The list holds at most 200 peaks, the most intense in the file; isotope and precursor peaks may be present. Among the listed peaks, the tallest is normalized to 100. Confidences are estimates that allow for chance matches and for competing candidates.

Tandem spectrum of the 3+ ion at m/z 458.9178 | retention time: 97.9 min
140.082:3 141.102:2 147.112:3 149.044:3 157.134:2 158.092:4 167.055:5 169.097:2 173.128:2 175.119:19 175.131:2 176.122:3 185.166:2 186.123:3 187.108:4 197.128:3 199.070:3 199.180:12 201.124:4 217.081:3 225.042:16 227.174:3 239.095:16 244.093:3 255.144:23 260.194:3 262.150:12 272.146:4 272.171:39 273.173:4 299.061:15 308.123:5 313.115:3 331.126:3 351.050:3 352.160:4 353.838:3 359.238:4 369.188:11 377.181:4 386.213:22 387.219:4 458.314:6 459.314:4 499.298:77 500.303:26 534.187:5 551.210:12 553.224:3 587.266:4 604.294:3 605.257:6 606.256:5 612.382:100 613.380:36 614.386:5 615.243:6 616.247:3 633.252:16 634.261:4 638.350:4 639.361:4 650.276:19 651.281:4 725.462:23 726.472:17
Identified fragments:
- 612.382: y5
- 499.298: y4
- 272.171: y2
- 613.380: y5 13C
- 500.303: y4 13C
- 255.144: y2-NH3
- 725.462: y6
- 386.213: y3
- 175.119: y1
- 650.276: b6
- 726.472: y6 13C
- 633.252: b6-NH3
- 551.210: b5
- 199.180: int(LI-CO)
- 369.188: y3-NH3
- 534.187: b5-NH3
- 614.386: y5 13C2
- 308.123: b3
- 387.219: y3 13C
- 158.092: y1-NH3
- 273.173: y2 13C
- 634.261: b6-NH3 13C
- 651.281: b6 13C
- 313.115: int(SEN-H2O)
- 227.174: int(LI)
- 244.093: int(EN)
- 331.126: int(SEN)
- 199.070: int(SE-H2O)
- 217.081: int(SE)
- 176.122: y1 13C
Best hit: YGSENVLILNPR
Confidence in the match: 99%
Molecular formula: C61H99N17O19
Precursor mass error: +0.9 ppm
Intensity explained: 75%
Bonds covered: 8 of 11
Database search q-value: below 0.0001
Protein match: Long-chain-fatty-acid--CoA ligase (fadD, Q6MM42)
Protein positions: 275-286
Species: Bdellovibrio bacteriovorus
Order taken from the database: Y1-S3, E4-N5

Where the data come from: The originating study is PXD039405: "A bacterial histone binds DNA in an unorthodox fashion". Sample conditions: organism: Bdellovibrio bacteriovorus; material: cells; extract: whole cell extract; method: Q Exactive, HCD, 120 min gradient. The protease here was trypsin. The data were collected using HCD fragmentation.